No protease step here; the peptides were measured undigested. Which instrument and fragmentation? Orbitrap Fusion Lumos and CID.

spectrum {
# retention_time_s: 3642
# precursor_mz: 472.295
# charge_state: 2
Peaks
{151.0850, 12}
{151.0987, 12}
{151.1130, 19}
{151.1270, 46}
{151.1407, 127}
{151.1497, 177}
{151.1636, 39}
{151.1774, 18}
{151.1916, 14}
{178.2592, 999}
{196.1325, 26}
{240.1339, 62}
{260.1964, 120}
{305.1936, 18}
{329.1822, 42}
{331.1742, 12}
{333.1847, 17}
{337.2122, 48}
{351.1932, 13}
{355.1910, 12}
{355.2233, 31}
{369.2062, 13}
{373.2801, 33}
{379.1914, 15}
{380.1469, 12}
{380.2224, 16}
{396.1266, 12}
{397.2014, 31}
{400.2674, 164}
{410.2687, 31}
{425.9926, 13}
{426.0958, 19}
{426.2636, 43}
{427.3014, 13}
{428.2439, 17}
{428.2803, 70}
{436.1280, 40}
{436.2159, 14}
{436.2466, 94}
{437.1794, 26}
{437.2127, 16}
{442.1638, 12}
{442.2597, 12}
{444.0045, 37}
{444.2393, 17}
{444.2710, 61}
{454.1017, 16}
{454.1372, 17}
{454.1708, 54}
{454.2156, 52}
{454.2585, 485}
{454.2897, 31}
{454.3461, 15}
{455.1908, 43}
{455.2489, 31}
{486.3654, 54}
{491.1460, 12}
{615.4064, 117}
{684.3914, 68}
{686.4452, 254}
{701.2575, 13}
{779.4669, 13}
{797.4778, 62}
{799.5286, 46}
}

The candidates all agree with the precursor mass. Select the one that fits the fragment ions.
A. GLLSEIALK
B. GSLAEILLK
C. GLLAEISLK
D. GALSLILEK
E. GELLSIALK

The answer is GSLAEILLK, option B. Compare the matched b and y ions: 3 for A, 10 for B, 3 for C, 4 for D and 3 for E.

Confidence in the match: near certain, 99%
Fragment annotation: 240.1339 = b3-H2O | 260.1964 = y2 | 329.1822 = b4 | 373.2801 = y3 | 400.2674 = y7++ | 486.3654 = y4 | 615.4064 = y5 | 684.3914 = b7 | 686.4452 = y6 | 779.4669 = b8-H2O | 797.4778 = b8 | 799.5286 = y7